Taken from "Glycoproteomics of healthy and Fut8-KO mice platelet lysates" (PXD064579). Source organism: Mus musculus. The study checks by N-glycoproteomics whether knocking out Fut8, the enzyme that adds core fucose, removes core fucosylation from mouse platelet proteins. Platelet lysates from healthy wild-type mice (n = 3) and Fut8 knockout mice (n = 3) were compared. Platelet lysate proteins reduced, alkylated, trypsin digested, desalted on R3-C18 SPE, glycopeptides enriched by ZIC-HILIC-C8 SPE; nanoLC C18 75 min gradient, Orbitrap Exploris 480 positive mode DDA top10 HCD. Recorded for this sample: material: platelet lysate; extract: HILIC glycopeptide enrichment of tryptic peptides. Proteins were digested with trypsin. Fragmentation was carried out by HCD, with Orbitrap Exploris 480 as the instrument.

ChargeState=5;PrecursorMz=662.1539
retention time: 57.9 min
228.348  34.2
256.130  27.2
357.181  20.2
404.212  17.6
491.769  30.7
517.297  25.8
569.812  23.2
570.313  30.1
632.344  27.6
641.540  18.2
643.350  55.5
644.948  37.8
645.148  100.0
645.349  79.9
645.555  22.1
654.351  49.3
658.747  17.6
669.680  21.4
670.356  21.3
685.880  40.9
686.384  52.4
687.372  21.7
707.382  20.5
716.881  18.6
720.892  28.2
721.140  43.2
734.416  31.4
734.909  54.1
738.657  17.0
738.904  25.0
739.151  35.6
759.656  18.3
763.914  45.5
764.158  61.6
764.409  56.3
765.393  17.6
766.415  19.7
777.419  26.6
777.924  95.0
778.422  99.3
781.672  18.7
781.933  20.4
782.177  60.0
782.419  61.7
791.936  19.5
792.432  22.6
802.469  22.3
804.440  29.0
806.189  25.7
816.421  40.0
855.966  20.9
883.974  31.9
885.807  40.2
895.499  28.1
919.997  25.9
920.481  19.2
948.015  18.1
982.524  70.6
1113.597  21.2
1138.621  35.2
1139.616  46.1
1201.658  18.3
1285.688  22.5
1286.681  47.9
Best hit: SPATAPKPM(+15.99)PPRPPLPNQQFGVSLQHLQEK
Estimated probability: 90%
Mods: oxidation on M9
Formula: C148H236N42O42S
Precursor mass error: -0.4 ppm
Backbone bonds with an ion: 14 of 29
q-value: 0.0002
Protein match: Rho GTPase-activating protein 1 (Arhgap1, Q5FWK3)
Location: 223-252
Taxon: Mus musculus
Precursor neutral mass: 3305.733 Da
Fragment ions:
256.130	b3
357.181	b4
404.212	y3
491.769	y8(2+)
517.297	y4
569.812	y10(2+)
570.313	y10(2+)+i
643.350	y11(2+)
654.351	y5
658.747	precursor-NH3(5+)
687.372	y18(3+)
707.382	y12(2+)
764.409	y6-H2O
765.393	y6-NH3
777.924	b15(2+)
778.422	b15(2+)+i
782.419	y6
895.499	y7
982.524	y8
1113.597	b21(2+)
1138.621	y10
1139.616	y10+i
1285.688	y11